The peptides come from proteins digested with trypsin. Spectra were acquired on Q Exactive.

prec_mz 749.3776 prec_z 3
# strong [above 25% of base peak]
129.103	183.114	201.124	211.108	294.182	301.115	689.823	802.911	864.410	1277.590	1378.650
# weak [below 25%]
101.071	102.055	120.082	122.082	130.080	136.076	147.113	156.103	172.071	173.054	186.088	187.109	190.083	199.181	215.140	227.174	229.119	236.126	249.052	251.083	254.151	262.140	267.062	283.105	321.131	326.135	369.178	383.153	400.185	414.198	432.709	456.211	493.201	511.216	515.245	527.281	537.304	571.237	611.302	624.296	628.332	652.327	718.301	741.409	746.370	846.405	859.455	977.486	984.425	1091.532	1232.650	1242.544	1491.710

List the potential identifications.
EVDGQILLTGENLPDDKDFK (prob. 99%)

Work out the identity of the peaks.
- y1, 147.11
- y2, 294.18
- y4, 537.30
- y5, 652.33
- y7, 864.41
- y7++, 432.71
- y8, 977.49
- y9, 1091.53
- y11, 1277.59
- y12, 1378.65
- y12++, 689.82
- y13, 1491.71
- y13++, 746.37
- y14++, 802.91
- y15++, 859.46
- b2, 229.12
- y1-H2O, 129.10
- y7-H2O, 846.41
- b2-H2O, 211.11
- b3-H2O, 326.14
- b4-H2O, 383.15
- b5-H2O, 511.22
- b6-H2O, 624.30
- a1, 102.06
- a2, 201.12
- internal-DG, 173.05
- internal-GQ, 186.09
- internal-IL-CO, 199.18
- internal-LT, 215.14
- internal-IL, 227.17
- internal-DGQ, 301.12
- internal-VDGQ, 400.19
- internal-DGQI, 414.20
- internal-PDDK, 456.21
- internal-PDDKD, 571.24
- internal-PDDKDF, 718.30
- imm(Q), 101.07
- imm(F), 120.08

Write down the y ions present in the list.
y1, y2, y4, y5, y7, y8, y9, y11, y12, y13, y14 and y15.

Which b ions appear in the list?
b2.